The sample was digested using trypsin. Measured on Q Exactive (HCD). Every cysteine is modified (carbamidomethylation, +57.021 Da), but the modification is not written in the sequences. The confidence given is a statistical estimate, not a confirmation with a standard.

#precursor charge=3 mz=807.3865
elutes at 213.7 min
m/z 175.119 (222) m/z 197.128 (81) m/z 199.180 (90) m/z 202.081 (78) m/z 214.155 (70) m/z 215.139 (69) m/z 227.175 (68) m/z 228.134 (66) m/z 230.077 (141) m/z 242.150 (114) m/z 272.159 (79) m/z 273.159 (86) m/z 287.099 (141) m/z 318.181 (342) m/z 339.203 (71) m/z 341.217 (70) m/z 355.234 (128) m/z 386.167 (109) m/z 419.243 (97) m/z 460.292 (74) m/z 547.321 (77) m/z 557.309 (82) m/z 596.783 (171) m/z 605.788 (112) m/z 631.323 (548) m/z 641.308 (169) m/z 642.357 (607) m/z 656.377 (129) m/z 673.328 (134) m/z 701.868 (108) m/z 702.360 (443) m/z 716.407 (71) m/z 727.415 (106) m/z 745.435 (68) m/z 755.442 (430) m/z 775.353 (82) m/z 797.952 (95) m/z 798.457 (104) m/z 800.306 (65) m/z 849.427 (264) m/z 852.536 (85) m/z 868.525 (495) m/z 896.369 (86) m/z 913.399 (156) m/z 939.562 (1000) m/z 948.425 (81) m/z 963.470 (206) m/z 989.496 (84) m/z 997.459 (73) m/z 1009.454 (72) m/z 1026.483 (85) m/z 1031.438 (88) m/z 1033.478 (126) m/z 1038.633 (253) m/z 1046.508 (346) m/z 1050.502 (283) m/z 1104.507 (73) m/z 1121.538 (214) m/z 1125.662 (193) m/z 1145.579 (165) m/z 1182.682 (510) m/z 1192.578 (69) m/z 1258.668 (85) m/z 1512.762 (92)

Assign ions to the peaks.
175.119 (y1), 202.081 (a2), 230.077 (b2), 287.099 (b3), 386.167 (b4), 419.243 (y3), 631.323 (y5), 702.360 (y6), 849.427 (y7), 896.369 (b9-NH3), 913.399 (b9), 963.470 (y8), 1009.454 (b10-NH3), 1026.483 (b10), 1033.478 (y9-NH3), 1050.502 (y9), 1104.507 (y10-NH3), 1121.538 (y10), 1192.578 (y11)

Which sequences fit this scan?
  NDGVNNADLITTAASNFAPDMIR (prob. 0.99)
Likely co-fragmented peptide: QLLLVGTLADAVEDR (2+), giving 242.150 (b2), 355.234 (b3), 775.353 (y7), 1046.508 (y10), 1145.579 (y11), 1258.668 (y12)